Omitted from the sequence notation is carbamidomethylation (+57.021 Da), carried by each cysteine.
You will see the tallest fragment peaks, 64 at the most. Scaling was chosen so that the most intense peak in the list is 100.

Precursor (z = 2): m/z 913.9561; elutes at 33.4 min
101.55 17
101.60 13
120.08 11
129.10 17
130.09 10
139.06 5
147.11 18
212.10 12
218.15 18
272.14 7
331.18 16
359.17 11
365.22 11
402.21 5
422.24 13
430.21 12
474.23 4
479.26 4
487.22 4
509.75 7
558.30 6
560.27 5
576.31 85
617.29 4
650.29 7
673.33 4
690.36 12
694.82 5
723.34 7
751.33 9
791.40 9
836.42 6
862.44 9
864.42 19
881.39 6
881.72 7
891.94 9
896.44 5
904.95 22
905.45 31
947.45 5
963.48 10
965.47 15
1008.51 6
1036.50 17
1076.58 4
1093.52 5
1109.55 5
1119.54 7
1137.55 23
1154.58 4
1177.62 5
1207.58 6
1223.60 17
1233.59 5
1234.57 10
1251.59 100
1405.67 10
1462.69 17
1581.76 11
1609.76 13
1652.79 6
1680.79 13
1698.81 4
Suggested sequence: RDSGAYTLTATNPGGFAK - 99%
Calculated monoisotopic mass: 1825.8959 Da | Precursor error: +1.0 ppm | Share of listed intensity explained: 88% | Cleavages seen: 15 of 17 | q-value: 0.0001 | Protein's organism: Homo sapiens | Order not shown by the fragments: R1-D2, G4-A5
Explained peaks: 120.08: Imm-F, 129.10: y1-H2O, 130.09: y1-NH3, 147.11: y1, 212.10: NP internal, 218.15: y2, 272.14: b2, 331.18: a3, 359.17: b3, 365.22: y3, 422.24: y4, 430.21: PGGFA internal, 474.23: b9-H2O++, 479.26: y5, 487.22: b5, 509.75: b10-H2O++, 560.27: b11-H2O++, 576.31: y6, 617.29: b12-H2O++, 650.29: b6, 673.33: y7-NH3, 690.36: y7, 694.82: b14-NH3++, 723.34: b15-NH3++, 751.33: b7, 791.40: y8, 836.42: a8, 862.44: y9, 864.42: b8, 904.95: prec-H2O++, 905.45: prec-NH3++, 947.45: b9-H2O, 963.48: y10, 965.47: b9, 1008.51: a10, 1036.50: b10, 1076.58: y11, 1109.55: a11, 1119.54: b11-H2O, 1137.55: b11, 1177.62: y12, 1223.60: a12, 1233.59: b12-H2O, 1234.57: b12-NH3, 1251.59: b12, 1405.67: b14, 1462.69: b15, 1581.76: a16, 1609.76: b16, 1652.79: y17-H2O, 1680.79: b17

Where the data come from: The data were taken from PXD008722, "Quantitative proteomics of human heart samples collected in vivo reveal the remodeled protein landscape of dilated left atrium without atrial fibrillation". Sample source (organism): Homo sapiens. Conditions of this sample: material: right atrium biopsy; clinical group: mitral valve regurgitation; fraction: 4. The digest was prepared with trypsin. MS instrument: Q Exactive | fragmentation: HCD.